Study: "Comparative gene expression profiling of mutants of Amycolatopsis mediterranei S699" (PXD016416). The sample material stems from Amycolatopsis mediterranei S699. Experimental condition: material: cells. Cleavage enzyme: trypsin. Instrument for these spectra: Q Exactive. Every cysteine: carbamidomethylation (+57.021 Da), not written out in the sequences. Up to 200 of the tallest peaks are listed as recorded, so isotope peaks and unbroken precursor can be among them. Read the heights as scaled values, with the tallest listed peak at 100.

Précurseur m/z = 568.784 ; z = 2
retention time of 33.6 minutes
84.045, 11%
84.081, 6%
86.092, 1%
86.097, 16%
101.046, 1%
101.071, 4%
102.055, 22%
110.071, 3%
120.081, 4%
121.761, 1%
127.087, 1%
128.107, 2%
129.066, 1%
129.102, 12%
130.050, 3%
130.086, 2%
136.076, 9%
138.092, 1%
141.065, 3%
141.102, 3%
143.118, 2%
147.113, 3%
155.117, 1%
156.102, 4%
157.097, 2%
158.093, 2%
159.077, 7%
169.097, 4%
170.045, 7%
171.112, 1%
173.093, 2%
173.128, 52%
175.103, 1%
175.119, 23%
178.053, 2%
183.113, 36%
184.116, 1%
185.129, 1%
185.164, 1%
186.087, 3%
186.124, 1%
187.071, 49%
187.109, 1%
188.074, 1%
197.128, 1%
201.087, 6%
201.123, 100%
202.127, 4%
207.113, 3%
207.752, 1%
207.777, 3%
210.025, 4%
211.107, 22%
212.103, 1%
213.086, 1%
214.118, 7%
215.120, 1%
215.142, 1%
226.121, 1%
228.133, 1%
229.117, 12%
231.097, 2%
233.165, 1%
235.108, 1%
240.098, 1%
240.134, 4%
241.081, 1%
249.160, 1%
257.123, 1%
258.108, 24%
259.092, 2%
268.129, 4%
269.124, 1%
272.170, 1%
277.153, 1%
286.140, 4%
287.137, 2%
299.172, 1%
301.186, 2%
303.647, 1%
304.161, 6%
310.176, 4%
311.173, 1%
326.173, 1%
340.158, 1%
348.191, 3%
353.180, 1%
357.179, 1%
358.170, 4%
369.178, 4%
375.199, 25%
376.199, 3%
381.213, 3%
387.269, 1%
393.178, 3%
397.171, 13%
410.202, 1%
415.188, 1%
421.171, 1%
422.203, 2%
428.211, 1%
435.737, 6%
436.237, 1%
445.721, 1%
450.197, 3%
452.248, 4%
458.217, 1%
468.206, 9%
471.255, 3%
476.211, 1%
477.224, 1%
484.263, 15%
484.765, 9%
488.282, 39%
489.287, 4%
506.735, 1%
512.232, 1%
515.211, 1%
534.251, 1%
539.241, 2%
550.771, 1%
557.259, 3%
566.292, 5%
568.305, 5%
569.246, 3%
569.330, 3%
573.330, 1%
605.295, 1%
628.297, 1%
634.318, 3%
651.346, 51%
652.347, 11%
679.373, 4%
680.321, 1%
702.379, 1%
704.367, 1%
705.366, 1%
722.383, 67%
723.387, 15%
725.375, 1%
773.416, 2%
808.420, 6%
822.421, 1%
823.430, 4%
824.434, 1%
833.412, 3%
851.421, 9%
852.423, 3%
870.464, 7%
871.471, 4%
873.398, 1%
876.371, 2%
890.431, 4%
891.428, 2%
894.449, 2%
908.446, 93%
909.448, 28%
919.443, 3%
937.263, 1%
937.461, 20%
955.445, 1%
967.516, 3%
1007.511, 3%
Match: EVGEAYLAER
Probability: 99%
PTMs: none; Chemical formula: C49H77N13O18; Calculated mass: 1135.5510 Da; Species: Amycolatopsis mediterranei; Observed mass: 1135.553 Da; Stretches of unproven order: none
Peak assignments: 175.12 -> y1 | 304.16 -> y2 | 375.20 -> y3 | 488.28 -> y4 | 651.35 -> y5 | 326.17 -> y5 2+ | 722.38 -> y6 | 851.42 -> y7 | 908.45 -> y8 | 1007.51 -> y9 | 229.12 -> b2 | 286.14 -> b3 | 158.09 -> y1-NH3 | 287.14 -> y2-NH3 | 358.17 -> y3-NH3 | 471.26 -> y4-NH3 | 634.32 -> y5-NH3 | 704.37 -> y6-H2O | 353.18 -> y6-NH3 2+ | 890.43 -> y8-H2O | 445.72 -> y8-H2O 2+ | 211.11 -> b2-H2O | 268.13 -> b3-H2O | 397.17 -> b4-H2O | 468.21 -> b5-H2O | 102.06 -> a1 | 201.12 -> a2 | 129.10 -> internal VG-CO | 157.10 -> internal VG | 159.08 -> internal GE-CO | 173.09 -> internal EA-CO | 185.13 -> internal LA | 187.07 -> internal GE | 201.09 -> internal EA | 207.11 -> internal AY-CO | 235.11 -> internal AY | 240.10 -> internal GEA-H2O | 249.16 -> internal YL-CO | 258.11 -> internal GEA | 277.15 -> internal YL | 348.19 -> internal AYL | 357.18 -> internal VGEA | 421.17 -> internal GEAY | 84.05 -> immonium E-H2O | 86.10 -> immonium L/I | 136.08 -> immonium Y | 188.07 -> internal GE 13C | 202.13 -> a2 13C | 376.20 -> y3 13C | 489.29 -> y4 13C | 652.35 -> y5 13C | 723.39 -> y6 13C | 852.42 -> y7 13C | 891.43 -> y8-H2O 13C | 909.45 -> y8 13C